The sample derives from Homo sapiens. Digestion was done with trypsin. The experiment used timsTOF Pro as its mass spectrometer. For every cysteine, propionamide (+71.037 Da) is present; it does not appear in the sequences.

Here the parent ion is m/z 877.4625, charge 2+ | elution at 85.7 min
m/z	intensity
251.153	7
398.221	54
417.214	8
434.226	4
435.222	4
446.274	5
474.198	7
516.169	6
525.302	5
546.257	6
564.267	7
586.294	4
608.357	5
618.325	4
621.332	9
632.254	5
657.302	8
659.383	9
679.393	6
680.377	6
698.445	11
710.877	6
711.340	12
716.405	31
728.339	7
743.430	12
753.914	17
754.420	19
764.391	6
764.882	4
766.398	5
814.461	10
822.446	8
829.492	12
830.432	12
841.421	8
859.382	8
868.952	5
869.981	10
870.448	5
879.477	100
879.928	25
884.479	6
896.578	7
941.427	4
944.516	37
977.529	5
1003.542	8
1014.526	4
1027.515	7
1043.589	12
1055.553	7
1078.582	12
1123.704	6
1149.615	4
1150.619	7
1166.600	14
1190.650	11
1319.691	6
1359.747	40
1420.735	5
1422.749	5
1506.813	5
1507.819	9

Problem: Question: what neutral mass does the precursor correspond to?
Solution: 1752.910 Da; that is (m/z − 1.00728) times 2.

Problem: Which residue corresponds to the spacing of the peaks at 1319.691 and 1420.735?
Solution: The difference is 101.044, which corresponds to threonine (T), residue mass 101.048.

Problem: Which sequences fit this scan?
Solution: AYVTEFVDLGNVSALR, 99%

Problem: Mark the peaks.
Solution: 446.274 is y4, 659.383 is y6 +NV, 716.405 is y7 +G, 829.492 is y8 +L, 944.516 is y9 +D, 1043.589 is y10 +V, 1190.650 is y11 +F, 1319.691 is y12 +E, 1420.735 is y13 +T, 710.877 is y13++, 435.222 is b4, 564.267 is b5 +E, 711.340 is b6 +F, 417.214 is b4-H2O, 546.257 is b5-H2O, 868.952 is parent-NH3++

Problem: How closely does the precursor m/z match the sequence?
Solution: Theory gives m/z 877.4596; the error is then +3.3 ppm.

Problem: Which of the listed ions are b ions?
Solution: b4, b5 and b6.

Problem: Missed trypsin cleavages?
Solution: Zero missed sites.

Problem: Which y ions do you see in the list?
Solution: y4, y6, y7, y8, y9, y10, y11, y12 and y13.